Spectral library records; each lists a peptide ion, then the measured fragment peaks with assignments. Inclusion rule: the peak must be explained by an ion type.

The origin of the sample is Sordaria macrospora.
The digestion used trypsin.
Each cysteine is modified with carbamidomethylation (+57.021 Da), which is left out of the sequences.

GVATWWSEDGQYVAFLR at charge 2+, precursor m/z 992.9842
157.097	11	b2
159.092	19	Imm-W
173.091	2	internal-AT
175.119	12	y1
228.134	5	b3
288.134	6	internal-TW
288.202	8	y2
311.171	10	b4-H2O
329.180	7	b4
435.270	5	y3
497.249	18	b5-H2O
506.308	18	y4
605.379	6	y5
768.433	16	y6
953.517	38	y8
1068.554	29	y9
1197.589	27	y10
1284.621	100	y11
1452.683	6	y12-H2O
1470.707	86	y12
1757.824	5	y14
Confidence: 99%

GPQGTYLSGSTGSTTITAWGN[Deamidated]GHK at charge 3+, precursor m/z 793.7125
187.144	5	internal-TI-CO
195.087	3	internal-GH
215.139	5	internal-TI
226.119	8	internal-PQ
283.141	10	b3
284.171	5	y2
322.141	2	internal-GTY
340.160	3	b4
341.193	16	y3
423.202	4	b5-H2O
424.179	3	b5-NH3
436.209	2	y8++
441.214	3	b5
456.221	3	y4
513.242	30	y5
586.260	8	b6-H2O
604.272	7	b6
699.324	58	y6
717.349	7	b7
770.358	47	y7
786.375	7	b8-H2O
804.386	4	b8
831.887	3	y17++
843.401	3	b9-H2O
853.395	11	y8-H2O
871.406	100	y8
930.425	3	b10-H2O
948.436	4	b10
984.490	30	y9
1031.475	2	b11-H2O
1067.521	5	y10-H2O
1085.538	28	y10
1106.514	4	b12
1175.533	6	b13-H2O
1186.579	16	y11
1193.546	3	b13
1273.613	9	y12
1276.570	9	b14-H2O
1294.592	3	b14
1330.651	18	y13
1377.646	10	b15-H2O
1395.613	4	b15
1431.671	5	y14
1575.729	6	y16
1662.740	7	y17
Confidence: 98%

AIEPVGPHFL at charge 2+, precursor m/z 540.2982
86.097	32	Imm-L/I
102.055	5	Imm-E
110.072	1	Imm-H
120.081	5	Imm-F
157.133	100	a2
169.133	7	internal-PV-CO
185.128	61	b2
197.128	1	internal-PV
207.124	1	internal-PH-CO
235.119	8	internal-PH
257.141	2	internal-HF-CO
279.169	2	y2
285.135	4	internal-HF
292.140	10	internal-GPH
314.168	5	b3
383.715	7	y7++
416.230	11	y3
439.208	8	internal-GPHF
488.261	10	internal-PVGPH
513.280	8	y4
570.303	43	y5
635.332	10	internal-PVGPHF
669.370	13	y6
766.427	56	y7
877.452	13	y8-H2O
895.458	6	y8
Confidence: 99%

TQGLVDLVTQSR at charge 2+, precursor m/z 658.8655
101.070	5	Imm-Q
143.118	8	internal-GL-CO
171.113	8	internal-GL
175.119	14	y1
212.103	5	b2-H2O
230.114	44	b2
262.152	5	y2
269.124	4	b3-H2O
270.109	4	b3-NH3
287.135	43	b3
372.224	13	a4
382.208	3	b4-H2O
390.205	4	y3
400.219	9	b4
491.257	25	y4
590.325	22	y5
599.332	3	y11-H2O++
703.410	34	y6
818.437	72	y7
917.507	73	y8
1030.594	14	y9
1087.606	100	y10
Confidence: 99%

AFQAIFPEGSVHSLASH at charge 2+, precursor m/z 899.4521
156.077	12	y1
191.118	13	a2
200.103	13	internal-QA
219.113	15	b2
243.109	6	y2
276.134	10	internal-FQ
313.187	9	internal-QAI
314.147	3	y3
332.196	5	internal-AIF
347.171	67	b3
390.215	6	a4
401.183	5	b4-NH3
418.209	99	b4
460.256	4	internal-FQAI
496.253	3	y5-H2O
503.297	10	a5
514.263	20	y5
531.292	21	b5
560.772	3	y11++
607.282	8	internal-PEGSVH
651.319	20	y6
678.364	7	b6
894.446	14	y9
1023.493	4	y10
1102.526	9	y11-H2O
1120.541	100	y11
1249.596	9	y12-H2O
1267.605	53	y12
1380.690	7	y13
1451.727	6	y14
1452.730	8	y14 isotope
Confidence: 99%

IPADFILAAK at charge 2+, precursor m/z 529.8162
84.081	9	Imm-K-NH3
86.097	100	Imm-L/I
120.081	7	Imm-F
129.102	18	y1-H2O
130.086	8	y1-NH3
141.102	37	internal-PA-CO
147.113	17	y1
169.097	39	internal-PA
183.149	21	a2
199.179	4	internal-IL-CO
200.139	3	y2-H2O
211.144	14	b2
218.150	15	y2
227.174	2	internal-IL
261.159	2	internal-FI
263.102	2	internal-DF
284.124	28	internal-PAD
289.187	20	y3
334.139	6	internal-ADF
374.244	1	internal-FIL
376.185	5	internal-DFI
397.207	2	b4
402.270	18	y4
431.191	15	internal-PADF
445.281	3	internal-FILA
447.224	7	internal-ADFI
464.267	2	y9-H2O++
473.274	94	y9++
489.267	6	internal-DFIL
515.356	15	y5
516.282	7	a5
544.276	18	b5
657.364	14	b6
662.421	22	y6
777.449	69	y7
848.484	98	y8
945.537	38	y9
Confidence: 99%